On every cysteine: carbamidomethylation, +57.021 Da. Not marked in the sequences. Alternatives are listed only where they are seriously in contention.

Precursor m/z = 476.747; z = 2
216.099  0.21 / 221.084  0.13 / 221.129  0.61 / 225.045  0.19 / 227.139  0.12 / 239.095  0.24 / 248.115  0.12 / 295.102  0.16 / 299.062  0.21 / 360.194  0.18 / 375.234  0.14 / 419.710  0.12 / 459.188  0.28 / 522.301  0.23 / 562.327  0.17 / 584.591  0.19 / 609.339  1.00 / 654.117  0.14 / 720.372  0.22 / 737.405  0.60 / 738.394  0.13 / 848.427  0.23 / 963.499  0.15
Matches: {"NTQSFK(lac)R": 0.80, "TNQFSVTR": 0.10}
The evidence is split between these peptides.
What each peak is under the best match:
609.339  y4
737.405  y5
522.301  y3
720.372  y5-NH3
216.099  b2
360.194  y5-H2O(2+)
375.234  y2

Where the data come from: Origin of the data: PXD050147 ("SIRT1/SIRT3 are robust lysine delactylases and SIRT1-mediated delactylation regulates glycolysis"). The origin of the sample is Homo sapiens. Experimental condition: strain: HepG2; material: cells; health: hepatoblastoma; genotype: wild type; extract: lysine lactylation peptide enrichment (pan anti-Kla). The peptides come from proteins digested with trypsin. The fragmentation method was HCD, and the measurements were made on Q Exactive HF.